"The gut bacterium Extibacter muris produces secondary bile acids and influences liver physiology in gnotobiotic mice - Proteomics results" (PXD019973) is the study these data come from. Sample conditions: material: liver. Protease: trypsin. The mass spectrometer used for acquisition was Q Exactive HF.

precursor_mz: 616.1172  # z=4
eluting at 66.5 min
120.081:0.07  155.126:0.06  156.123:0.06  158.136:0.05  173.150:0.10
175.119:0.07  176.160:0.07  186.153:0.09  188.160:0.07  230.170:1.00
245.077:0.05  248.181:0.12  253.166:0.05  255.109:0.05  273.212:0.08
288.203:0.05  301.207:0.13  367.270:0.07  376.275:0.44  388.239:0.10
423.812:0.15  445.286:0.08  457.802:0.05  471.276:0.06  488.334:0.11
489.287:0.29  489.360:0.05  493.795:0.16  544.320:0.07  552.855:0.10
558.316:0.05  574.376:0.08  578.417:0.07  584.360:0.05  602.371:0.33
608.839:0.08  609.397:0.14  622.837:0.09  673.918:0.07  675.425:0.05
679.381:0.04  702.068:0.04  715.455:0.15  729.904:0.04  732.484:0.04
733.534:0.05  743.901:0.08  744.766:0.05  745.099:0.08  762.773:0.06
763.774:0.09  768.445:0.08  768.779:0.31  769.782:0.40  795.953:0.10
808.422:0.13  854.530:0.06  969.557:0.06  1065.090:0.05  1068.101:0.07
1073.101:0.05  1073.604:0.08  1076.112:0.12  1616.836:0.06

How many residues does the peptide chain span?
The peptide has 15 residues.

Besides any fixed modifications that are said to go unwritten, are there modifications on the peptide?
Yes, it is modified: a TMT 6/10/11-plex tag on the N-terminus, a TMT 6/10/11-plex tag on K14 and a TMT 6/10/11-plex tag on K15.

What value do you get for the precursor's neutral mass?
Applying (m/z − 1.00728) × 4 yields 2460.440 Da.

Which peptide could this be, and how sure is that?
[TMT6plex]-ASTLLRDEELEEIK[TMT6plex]K[TMT6plex], 99%

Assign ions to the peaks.
230.170 whole tag | 245.077 int. DE | 273.212 a1 | 301.207 b1 | 367.270 y2++ | 376.275 y1 | 388.239 b2 | 423.812 y3++ | 471.276 b3-H2O | 488.334 y4++ | 489.287 b3 | 493.795 b7++ | 552.855 y5++ | 558.316 b8++ | 574.376 a4 | 584.360 b4-H2O | 602.371 b4 | 609.397 y6++ | 622.837 b9++ | 673.918 y7++ | 679.381 b10++ | 715.455 b5 | 733.534 y2 | 743.901 b11++ | 795.953 y9++ | 808.422 b12++ | 854.530 b6-NH3 | 969.557 b7-NH3

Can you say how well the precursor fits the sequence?
The m/z should be 616.1175 in theory, so the error is -0.4 ppm.

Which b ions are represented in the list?
b1, b2, b3, b4, b5, b7, b8, b9, b10, b11 and b12.

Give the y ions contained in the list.
y1, y2, y3, y4, y5, y6, y7 and y9.

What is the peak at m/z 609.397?
Identity of m/z 609.397: y6++ - the last 6 residues (LEEIKK), charge 2+.